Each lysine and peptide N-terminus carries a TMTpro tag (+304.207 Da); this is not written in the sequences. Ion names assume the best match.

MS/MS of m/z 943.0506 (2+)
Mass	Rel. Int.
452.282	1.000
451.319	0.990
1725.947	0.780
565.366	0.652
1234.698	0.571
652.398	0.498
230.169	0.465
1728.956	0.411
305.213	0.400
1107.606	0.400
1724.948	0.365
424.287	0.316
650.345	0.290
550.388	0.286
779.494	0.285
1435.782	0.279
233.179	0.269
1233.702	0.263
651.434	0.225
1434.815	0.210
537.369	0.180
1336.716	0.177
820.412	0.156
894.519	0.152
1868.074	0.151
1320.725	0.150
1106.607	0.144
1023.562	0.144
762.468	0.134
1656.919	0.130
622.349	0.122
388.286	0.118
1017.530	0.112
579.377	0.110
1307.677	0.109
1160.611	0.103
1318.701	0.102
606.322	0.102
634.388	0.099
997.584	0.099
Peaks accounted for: 451.319 [y_1], 550.388 [y_2], 651.434 [y_3], 779.494 [y_4], 894.519 [y_5], 1023.562 [y_6], 1233.702 [y_8], 1320.725 [y_9], 452.282 [b_1], 565.366 [b_2], 652.398 [b_3], 1106.607 [b_7], 762.468 [y_4-NH3], 634.388 [b_3-H2O], 424.287 [a_1], 537.369 [a_2], 305.213 [tag ion]
Suggested sequence: FISPLEDQTVK
P(correct): 99%
Modified residues: only the fixed ones
Molecular formula: C74[13C]14H143N15[15N]4O25
Backbone bonds with an ion: 9 of 10
From protein: Titin (Ttn, A2ASS6)
Location: 13365-13375
Taxon: Mus musculus
Residues the ladder does not order: P4-L5

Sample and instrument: Species of origin: Mus musculus. Recorded for this sample: strain: C57BL/6J; genotype: wild type; mixed in run: ages 6, 15, 24 and 30 months. The proteins underwent trypsin digestion. Spectrometer: Orbitrap Fusion Lumos.